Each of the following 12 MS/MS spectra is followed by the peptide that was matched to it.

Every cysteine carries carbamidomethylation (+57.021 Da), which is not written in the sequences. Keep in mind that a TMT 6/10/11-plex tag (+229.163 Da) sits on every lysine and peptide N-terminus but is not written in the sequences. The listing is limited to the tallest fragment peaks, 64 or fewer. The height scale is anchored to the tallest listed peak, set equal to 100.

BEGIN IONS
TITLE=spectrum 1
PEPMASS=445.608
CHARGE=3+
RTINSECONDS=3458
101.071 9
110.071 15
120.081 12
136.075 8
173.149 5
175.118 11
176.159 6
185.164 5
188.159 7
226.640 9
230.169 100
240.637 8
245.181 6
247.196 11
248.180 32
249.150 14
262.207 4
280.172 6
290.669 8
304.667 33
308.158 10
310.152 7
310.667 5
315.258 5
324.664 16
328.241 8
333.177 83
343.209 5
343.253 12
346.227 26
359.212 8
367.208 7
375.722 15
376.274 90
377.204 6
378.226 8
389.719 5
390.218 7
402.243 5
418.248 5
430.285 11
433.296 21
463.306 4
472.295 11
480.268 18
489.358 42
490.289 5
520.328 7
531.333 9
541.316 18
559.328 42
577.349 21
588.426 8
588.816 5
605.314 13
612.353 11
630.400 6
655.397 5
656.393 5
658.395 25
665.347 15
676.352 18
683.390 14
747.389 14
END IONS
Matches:
  M(+15.99)LDAAVIK, 0.99
PTMs: oxidation on M1
Theoretical neutral mass: 1333.8045 Da
Cleavages seen: 7 of 7
Peaks accounted for: 230.169 whole tag, 245.181 y2++, 376.274 y1, 377.204 b1, 489.358 y2, 490.289 b2, 541.316 b3-CH4SO, 588.426 y3, 605.314 b3, 612.353 b4-CH4SO, 676.352 b4, 683.390 b5-CH4SO, 747.389 b5

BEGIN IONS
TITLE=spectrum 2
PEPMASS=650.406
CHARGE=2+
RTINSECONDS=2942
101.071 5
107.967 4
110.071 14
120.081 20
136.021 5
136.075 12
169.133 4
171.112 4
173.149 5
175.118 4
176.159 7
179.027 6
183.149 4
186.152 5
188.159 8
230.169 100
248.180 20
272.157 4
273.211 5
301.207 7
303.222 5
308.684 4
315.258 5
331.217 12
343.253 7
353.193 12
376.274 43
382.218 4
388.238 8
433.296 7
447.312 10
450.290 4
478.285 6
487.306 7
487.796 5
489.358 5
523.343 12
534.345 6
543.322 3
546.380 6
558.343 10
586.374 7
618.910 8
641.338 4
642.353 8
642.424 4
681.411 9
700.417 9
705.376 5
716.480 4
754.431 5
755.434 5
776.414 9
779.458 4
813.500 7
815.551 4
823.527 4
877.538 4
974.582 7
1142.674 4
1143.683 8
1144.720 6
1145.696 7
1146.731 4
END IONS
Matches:
  TFYLVAK, 0.98
PTMs: only the fixed ones
Theoretical neutral mass: 1298.8004 Da
Cleavages seen: 5 of 6
Peaks accounted for: 120.081 immonium F, 136.075 immonium Y, 230.169 whole tag, 303.222 a1, 331.217 b1, 376.274 y1, 447.312 y2, 450.290 a2, 478.285 b2, 546.380 y3, 754.431 b4

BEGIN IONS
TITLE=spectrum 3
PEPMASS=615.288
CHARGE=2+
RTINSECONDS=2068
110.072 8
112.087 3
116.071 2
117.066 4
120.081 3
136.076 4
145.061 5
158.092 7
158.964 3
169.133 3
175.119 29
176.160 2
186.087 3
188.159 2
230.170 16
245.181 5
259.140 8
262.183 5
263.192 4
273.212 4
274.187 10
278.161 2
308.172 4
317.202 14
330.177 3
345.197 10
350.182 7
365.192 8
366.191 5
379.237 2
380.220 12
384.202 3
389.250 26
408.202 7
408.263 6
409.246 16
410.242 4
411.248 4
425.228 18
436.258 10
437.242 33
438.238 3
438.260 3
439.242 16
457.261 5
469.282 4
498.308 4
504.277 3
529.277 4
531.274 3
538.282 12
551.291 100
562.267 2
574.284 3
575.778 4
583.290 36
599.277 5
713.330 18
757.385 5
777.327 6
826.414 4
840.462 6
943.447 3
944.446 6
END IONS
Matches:
  DM(+15.99)M(+15.99)SDLTR, 0.98
PTMs: oxidation on M2 and oxidation on M3
Theoretical neutral mass: 1228.5631 Da
Cleavages seen: 4 of 7
Peaks accounted for: 112.087 immonium R-NH3, 158.092 y1-NH3, 175.119 y1, 230.170 whole tag, 259.140 y2-NH3, 317.202 a1, 345.197 b1, 389.250 y3, 504.277 y4, 574.284 y5-NH3, 583.290 parent-CH4SO++, 777.327 b5-CH4SO

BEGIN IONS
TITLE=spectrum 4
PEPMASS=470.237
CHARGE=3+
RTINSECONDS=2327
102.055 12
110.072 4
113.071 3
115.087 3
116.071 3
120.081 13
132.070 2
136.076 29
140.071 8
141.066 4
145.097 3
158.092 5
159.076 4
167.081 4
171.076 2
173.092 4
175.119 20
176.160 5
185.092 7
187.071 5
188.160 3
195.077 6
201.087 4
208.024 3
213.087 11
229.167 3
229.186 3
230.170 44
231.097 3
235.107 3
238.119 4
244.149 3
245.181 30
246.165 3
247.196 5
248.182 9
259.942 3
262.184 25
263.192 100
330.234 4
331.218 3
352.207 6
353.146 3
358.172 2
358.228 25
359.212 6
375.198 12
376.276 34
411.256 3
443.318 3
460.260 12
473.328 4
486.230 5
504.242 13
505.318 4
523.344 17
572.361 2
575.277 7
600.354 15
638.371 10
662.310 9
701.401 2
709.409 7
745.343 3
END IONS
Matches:
  QLEM(+15.99)SAEAER, 0.90
PTMs: oxidation on M4
Theoretical neutral mass: 1407.6867 Da
Cleavages seen: 7 of 9
Peaks accounted for: 102.055 immonium E, 158.092 y1-NH3, 175.119 y1, 230.170 whole tag, 330.234 a1, 358.172 y3-NH3, 358.228 b1, 375.198 y3, 443.318 a2, 486.230 y4-H2O, 504.242 y4, 572.361 a3, 575.277 y5, 600.354 b3, 662.310 y6, 745.343 y7-CH4SO

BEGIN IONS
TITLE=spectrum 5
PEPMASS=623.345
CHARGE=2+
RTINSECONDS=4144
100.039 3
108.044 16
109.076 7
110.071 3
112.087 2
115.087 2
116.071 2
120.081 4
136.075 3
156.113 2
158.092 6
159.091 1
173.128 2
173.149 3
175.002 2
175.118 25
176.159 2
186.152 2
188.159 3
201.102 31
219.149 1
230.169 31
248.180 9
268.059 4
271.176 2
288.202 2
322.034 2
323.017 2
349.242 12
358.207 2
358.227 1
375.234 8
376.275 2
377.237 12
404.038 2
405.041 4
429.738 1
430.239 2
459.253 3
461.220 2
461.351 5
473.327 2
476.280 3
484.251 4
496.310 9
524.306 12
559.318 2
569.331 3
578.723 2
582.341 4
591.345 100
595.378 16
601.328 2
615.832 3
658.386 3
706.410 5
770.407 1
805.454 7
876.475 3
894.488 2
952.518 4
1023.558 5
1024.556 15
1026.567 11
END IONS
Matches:
  FFVM(+15.99)TSLR, 0.99
PTMs: oxidation on M4
Theoretical neutral mass: 1244.6790 Da
Cleavages seen: 6 of 7
Peaks accounted for: 112.087 immonium R-NH3, 120.081 immonium F, 158.092 y1-NH3, 175.118 y1, 230.169 whole tag, 271.176 y2-NH3, 288.202 y2, 349.242 a1, 358.207 y3-NH3, 375.234 y3, 377.237 b1, 459.253 y4-NH3, 476.280 y4, 496.310 a2, 524.306 b2, 559.318 y5-CH4SO, 591.345 parent-CH4SO++, 595.378 a3, 658.386 y6-CH4SO, 706.410 b4-CH4SO, 770.407 b4, 805.454 y7-CH4SO, 894.488 b6-CH4SO

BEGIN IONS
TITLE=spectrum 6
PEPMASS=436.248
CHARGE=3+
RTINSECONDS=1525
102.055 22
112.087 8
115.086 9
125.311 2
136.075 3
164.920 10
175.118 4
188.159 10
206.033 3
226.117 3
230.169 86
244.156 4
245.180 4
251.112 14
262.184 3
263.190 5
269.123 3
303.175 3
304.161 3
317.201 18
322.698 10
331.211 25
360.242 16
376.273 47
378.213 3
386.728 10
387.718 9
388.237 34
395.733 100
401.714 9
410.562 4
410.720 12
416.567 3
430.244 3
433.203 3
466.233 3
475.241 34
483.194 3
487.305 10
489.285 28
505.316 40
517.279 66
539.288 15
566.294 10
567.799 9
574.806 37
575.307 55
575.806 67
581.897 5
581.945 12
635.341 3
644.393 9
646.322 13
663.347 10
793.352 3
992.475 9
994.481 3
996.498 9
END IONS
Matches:
  SAEEREK, 0.99
PTMs: only the fixed ones
Theoretical neutral mass: 1305.7294 Da
Cleavages seen: 6 of 6
Peaks accounted for: 102.055 immonium E, 112.087 immonium R-NH3, 230.169 whole tag, 244.156 y2-H2O++, 317.201 b1, 322.698 y3-NH3++, 331.211 y3++, 360.242 a2, 376.273 y1, 386.728 y4-H2O++, 388.237 b2, 395.733 y4++, 401.714 b5++, 430.244 parent-H2O+++, 466.233 b6++, 487.305 y2-H2O, 489.285 a3, 505.316 y2, 517.279 b3, 644.393 y3-NH3, 646.322 b4

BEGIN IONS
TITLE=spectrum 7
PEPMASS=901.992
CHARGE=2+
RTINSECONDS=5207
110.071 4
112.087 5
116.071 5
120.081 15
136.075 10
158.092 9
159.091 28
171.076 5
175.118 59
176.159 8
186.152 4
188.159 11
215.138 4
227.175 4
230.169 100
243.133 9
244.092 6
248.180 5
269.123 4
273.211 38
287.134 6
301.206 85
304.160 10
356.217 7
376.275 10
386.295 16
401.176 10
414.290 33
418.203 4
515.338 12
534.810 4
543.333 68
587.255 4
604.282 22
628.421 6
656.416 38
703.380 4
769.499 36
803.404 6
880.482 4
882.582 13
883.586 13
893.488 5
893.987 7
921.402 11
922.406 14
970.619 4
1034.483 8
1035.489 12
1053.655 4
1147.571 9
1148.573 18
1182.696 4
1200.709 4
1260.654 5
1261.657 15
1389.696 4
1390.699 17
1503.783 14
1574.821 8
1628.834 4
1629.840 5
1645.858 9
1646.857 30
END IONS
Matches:
  AIEILISTEWNER, 0.99
PTMs: only the fixed ones
Theoretical neutral mass: 1801.9777 Da
Cleavages seen: 10 of 12
Peaks accounted for: 112.087 immonium R-NH3, 158.092 y1-NH3, 159.091 immonium W, 175.118 y1, 215.138 int(IE-CO), 227.175 int(IL), 230.169 whole tag, 243.133 int(IE), 244.092 int(NE), 273.211 a1, 287.134 y2-NH3, 301.206 b1, 304.160 y2, 356.217 int(IEI), 386.295 a2, 401.176 y3-NH3, 414.290 b2, 418.203 y3, 515.338 a3, 543.333 b3, 587.255 y4-NH3, 604.282 y4, 628.421 a4, 656.416 b4, 769.499 b5, 882.582 b6, 883.586 b6 M+1, 893.488 parent-NH3++, 893.987 parent-NH3++ M+1, 921.402 y7, 1034.483 y8, 1147.571 y9, 1260.654 y10, 1389.696 y11

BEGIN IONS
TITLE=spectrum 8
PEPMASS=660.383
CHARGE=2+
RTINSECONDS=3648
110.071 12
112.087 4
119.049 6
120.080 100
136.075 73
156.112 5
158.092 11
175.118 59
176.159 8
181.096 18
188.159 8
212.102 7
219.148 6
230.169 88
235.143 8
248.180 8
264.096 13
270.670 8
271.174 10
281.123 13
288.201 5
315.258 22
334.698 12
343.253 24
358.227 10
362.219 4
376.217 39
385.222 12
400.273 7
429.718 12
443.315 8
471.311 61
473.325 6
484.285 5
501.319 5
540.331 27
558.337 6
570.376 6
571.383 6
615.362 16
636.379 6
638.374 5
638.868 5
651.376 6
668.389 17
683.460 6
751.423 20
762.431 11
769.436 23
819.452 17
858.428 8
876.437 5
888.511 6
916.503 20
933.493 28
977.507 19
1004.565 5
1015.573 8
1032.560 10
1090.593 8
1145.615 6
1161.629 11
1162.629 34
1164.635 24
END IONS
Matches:
  LGTGGFGNVIR, 0.99
PTMs: only the fixed ones
Theoretical neutral mass: 1318.7560 Da
Cleavages seen: 10 of 10
Peaks accounted for: 112.087 immonium R-NH3, 120.080 immonium F, 158.092 y1-NH3, 175.118 y1, 230.169 whole tag, 271.174 y2-NH3, 288.201 y2, 315.258 a1, 343.253 b1, 400.273 b2, 473.325 a3, 484.285 y4-NH3, 501.319 b3, 540.331 b4-H2O, 558.337 b4, 615.362 b5, 651.376 parent-H2O++, 762.431 b6, 819.452 b7, 933.493 b8, 977.507 y10, 1004.565 a9, 1032.560 b9

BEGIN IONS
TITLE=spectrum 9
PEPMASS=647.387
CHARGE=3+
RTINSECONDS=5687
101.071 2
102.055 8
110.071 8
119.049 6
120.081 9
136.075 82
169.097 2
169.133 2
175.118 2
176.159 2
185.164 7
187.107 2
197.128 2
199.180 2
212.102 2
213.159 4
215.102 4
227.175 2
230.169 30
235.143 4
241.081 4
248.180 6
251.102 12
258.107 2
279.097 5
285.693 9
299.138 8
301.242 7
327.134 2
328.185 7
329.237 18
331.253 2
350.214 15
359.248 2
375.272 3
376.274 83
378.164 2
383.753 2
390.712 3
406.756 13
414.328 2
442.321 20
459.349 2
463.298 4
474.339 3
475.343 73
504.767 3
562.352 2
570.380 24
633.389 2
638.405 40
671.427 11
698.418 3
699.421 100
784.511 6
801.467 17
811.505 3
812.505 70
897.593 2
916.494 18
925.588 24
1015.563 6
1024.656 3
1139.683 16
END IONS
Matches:
  VIQELLVDYYVK, 0.99
PTMs: only the fixed ones
Theoretical neutral mass: 1939.1436 Da
Cleavages seen: 11 of 11
Peaks accounted for: 101.071 immonium Q, 102.055 immonium E, 136.075 immonium Y, 185.164 int(LV-CO), 187.107 int(VD-CO), 199.180 int(LL-CO), 213.159 int(LV), 215.102 int(VD), 227.175 int(LL), 230.169 whole tag, 251.102 int(DY-CO), 258.107 int(QE), 279.097 int(DY), 299.138 int(YY-CO), 301.242 a1, 327.134 int(YY), 328.185 int(LVD), 329.237 b1, 359.248 y1-NH3, 376.274 y1, 378.164 int(VDY), 414.328 a2, 442.321 b2, 475.343 y2, 570.380 b3, 638.405 y3, 671.427 a4, 699.421 b4, 784.511 a5, 801.467 y4, 812.505 b5, 897.593 a6, 916.494 y5, 925.588 b6, 1015.563 y6, 1024.656 b7, 1139.683 b8

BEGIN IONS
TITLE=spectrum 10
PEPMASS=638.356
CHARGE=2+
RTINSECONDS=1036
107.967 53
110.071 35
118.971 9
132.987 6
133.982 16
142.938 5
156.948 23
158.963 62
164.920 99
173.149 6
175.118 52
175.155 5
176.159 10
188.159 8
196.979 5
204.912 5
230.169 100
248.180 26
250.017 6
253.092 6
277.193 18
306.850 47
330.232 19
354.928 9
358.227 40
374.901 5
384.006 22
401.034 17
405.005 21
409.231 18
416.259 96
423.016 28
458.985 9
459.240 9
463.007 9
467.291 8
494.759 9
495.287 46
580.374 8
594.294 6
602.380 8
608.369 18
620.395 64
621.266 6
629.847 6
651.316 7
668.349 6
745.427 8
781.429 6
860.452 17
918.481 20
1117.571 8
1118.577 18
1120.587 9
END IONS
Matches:
  QHIHDGALR, 0.99
PTMs: only the fixed ones
Theoretical neutral mass: 1274.7047 Da
Cleavages seen: 8 of 8
Peaks accounted for: 110.071 immonium H, 175.118 y1, 230.169 whole tag, 330.232 a1, 358.227 b1, 416.259 y4, 459.240 b6++, 467.291 a2, 494.759 b7++, 495.287 b2, 580.374 a3, 608.369 b3, 629.847 parent-NH3++, 651.316 y6-NH3, 668.349 y6, 745.427 b4, 781.429 y7, 860.452 b5, 918.481 y8

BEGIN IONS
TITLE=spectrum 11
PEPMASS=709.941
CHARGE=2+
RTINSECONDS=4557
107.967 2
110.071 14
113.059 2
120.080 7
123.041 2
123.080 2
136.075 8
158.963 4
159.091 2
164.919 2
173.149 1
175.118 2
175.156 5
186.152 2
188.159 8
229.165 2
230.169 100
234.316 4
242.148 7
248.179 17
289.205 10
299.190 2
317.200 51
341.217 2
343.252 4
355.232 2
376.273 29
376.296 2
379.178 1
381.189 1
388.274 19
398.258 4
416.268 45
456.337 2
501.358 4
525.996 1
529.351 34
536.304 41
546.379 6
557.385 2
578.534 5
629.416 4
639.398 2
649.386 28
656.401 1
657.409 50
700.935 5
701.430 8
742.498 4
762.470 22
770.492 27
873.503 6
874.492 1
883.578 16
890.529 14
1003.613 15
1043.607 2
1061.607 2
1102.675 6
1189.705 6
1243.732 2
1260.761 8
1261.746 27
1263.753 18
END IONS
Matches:
  SVLQLLCK, 0.99
PTMs: only the fixed ones
Theoretical neutral mass: 1417.8733 Da
Cleavages seen: 7 of 7
Peaks accounted for: 230.169 whole tag, 242.148 int(LQ), 289.205 a1, 317.200 b1, 341.217 int(VLQ), 355.232 int(LQL), 376.273 y1, 388.274 a2, 398.258 b2-H2O, 416.268 b2, 501.358 a3, 529.351 b3, 536.304 y2, 629.416 a4, 639.398 b4-H2O, 649.386 y3, 657.409 b4, 700.935 parent-H2O++, 701.430 parent-NH3++, 742.498 a5, 762.470 y4, 770.492 b5, 873.503 y5-NH3, 883.578 b6, 890.529 y5, 1003.613 y6, 1043.607 b7, 1102.675 y7

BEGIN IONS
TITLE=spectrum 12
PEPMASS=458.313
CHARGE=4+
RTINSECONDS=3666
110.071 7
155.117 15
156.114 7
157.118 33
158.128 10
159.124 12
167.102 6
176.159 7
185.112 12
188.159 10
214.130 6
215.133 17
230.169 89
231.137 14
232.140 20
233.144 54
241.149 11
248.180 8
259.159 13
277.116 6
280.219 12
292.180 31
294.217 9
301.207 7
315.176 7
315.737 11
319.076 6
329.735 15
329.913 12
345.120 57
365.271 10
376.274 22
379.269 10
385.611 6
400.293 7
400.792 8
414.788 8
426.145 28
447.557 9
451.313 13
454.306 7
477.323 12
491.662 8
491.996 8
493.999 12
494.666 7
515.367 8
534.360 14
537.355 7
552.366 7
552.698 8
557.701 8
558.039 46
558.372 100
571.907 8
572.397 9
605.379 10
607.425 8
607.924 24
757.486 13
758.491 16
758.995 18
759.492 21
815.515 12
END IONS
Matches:
  KAVATPAKK, 0.90
PTMs: only the fixed ones
Theoretical neutral mass: 1829.2274 Da
Cleavages seen: 6 of 8
Peaks accounted for: 230.169 whole tag, 294.217 b1++, 329.735 b2++, 376.274 y1, 379.269 b3++, 414.788 b4++, 451.313 y4++, 537.355 y6++

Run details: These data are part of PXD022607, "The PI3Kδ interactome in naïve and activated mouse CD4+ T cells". In terms of species, the sample is from Mus musculus. Peptides were generated by digestion with trypsin. Peptides were fragmented with HCD and the spectra were recorded on Q Exactive Plus.